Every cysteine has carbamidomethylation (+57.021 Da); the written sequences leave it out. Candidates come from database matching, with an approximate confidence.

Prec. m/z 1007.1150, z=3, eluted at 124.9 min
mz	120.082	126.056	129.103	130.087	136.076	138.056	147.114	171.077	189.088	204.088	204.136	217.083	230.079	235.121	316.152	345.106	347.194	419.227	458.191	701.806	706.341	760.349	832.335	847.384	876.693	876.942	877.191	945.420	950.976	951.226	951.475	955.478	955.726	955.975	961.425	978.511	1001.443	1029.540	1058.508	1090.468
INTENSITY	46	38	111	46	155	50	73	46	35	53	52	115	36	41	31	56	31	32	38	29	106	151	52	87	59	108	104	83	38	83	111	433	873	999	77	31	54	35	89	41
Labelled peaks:
y7 760.349
y1-18 129.103
b9 1058.508
y8 847.384
b8 945.420
y9 961.425
y1 147.114
precursor-17^3 1001.443
b7 832.335
y1-17 130.087
y10 1090.468
y3 347.194
b12^2 701.806
Leading candidate: KSDDEQELINDDILDDAENSPNSDAEK [0.90]
Molecular formula: C121H191N33O57 | Precursor mass error: +5.6 ppm | Intensity explained: 20% | Cleavages seen: 10 of 26 | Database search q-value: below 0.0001 | Source protein: Thioredoxin domain-containing protein (A0A8R2C4S1) | Neutral mass: 3018.323 Da

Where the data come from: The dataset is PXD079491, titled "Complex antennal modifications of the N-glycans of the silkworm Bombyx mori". The sample comes from Bombyx mori. The study characterises the N-glycome and N-glycoproteome of the silkworm Bombyx mori larvae and pupae, including virus-susceptible and virus-resistant strains, and finds glucuronylated and phosphorylcholine-modified glycans. The deposited run is a HILIC-enriched tryptic glycopeptide sample used to identify which proteins carry these glycans. Sample conditions: extract: HILIC glycopeptide enrichment, trypsin in-solution digest. Digestion: trypsin. Acquired on Q Exactive HF with HCD.